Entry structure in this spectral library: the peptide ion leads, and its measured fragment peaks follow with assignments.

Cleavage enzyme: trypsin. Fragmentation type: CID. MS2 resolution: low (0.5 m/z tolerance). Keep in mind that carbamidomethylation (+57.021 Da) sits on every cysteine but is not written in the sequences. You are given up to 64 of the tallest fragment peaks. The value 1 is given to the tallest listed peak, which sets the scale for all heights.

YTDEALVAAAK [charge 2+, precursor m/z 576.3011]
```
192.0  0.20
218.1  0.11 = y2
235.0  0.11
237.1  0.19 = a2
265.1  0.25 = b2
279.1  0.18
286.5  0.10 = y6^2+
288.2  0.14
289.1  0.12
296.1  0.12
360.1  0.31 = y4
420.1  0.12
446.1  0.12
454.5  0.11
459.5  1.00 = y5
468.6  0.89
469.8  0.21
472.1  0.14
478.5  0.32
487.2  0.18
495.0  0.11
509.0  0.19 = b4
513.7  0.15
521.7  0.30
523.0  0.41
523.6  0.19
535.8  0.16
536.8  0.14
540.3  0.14
543.4  0.11
545.1  0.14
550.4  0.17
553.6  0.18
554.6  0.16
555.5  0.16
558.0  0.17
558.9  0.24
559.7  0.38
562.1  0.12 = b5-H2O
564.3  0.19
566.9  0.43 = prec-H2O^2+
567.8  0.97
568.6  0.28
569.7  0.11
643.2  0.24 = y7
644.1  0.12 = y7 M+1
658.1  0.11
676.0  0.11
687.1  0.21
693.1  0.12 = b6
724.1  0.16
752.1  0.33
763.2  0.15
772.1  0.18 = y8
789.1  0.15
792.1  0.13 = b7
823.0  0.34
876.1  0.17
887.2  0.83 = y9
888.2  0.45 = y9 M+1
890.2  0.24
891.3  0.15
936.2  0.24
943.1  0.12
```
Reliability: 99%

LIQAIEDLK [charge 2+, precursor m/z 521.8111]
```
199.1  0.34 = a2
200.0  0.06
227.1  0.36 = b2
228.1  0.06
260.1  0.15 = y2
263.1  0.05
281.0  0.14
281.9  0.14
283.0  0.29
283.9  0.14
355.1  0.29 = b3
356.1  0.04 = b3 M+1
375.0  0.12 = y3
399.7  0.34
400.6  0.07
408.7  0.61 = y7^2+
409.7  0.06
413.6  0.05
422.3  0.09
426.1  0.17 = b4
427.0  0.05 = b4 M+1
465.2  0.07 = y8^2+
470.1  0.05
487.1  0.05 = y4-NH3
501.1  0.04
503.1  0.04
504.1  0.31 = y4
504.9  0.40
505.9  0.39
506.9  0.14
510.1  0.18
511.1  0.10
512.4  0.29
513.4  0.42
514.2  0.21
530.3  0.12
536.1  0.04
539.1  0.12 = b5
540.1  0.06 = b5 M+1
563.3  0.10
601.1  0.16
617.1  0.18 = y5
618.1  0.07 = y5 M+1
668.3  0.11 = b6
669.3  0.04 = b6 M+1
670.3  0.06 = y6-H2O
679.1  0.05
681.1  0.05
683.1  0.06
688.1  0.51 = y6
689.2  0.21 = y6 M+1
690.1  0.05
744.2  0.04
783.0  0.11
784.0  0.05
799.1  0.10
800.0  0.07
815.5  0.06
816.2  1.00 = y7
817.2  0.44 = y7 M+1
818.2  0.11
826.1  0.05
860.2  0.05
896.2  0.08 = b8
```
Reliability: 99%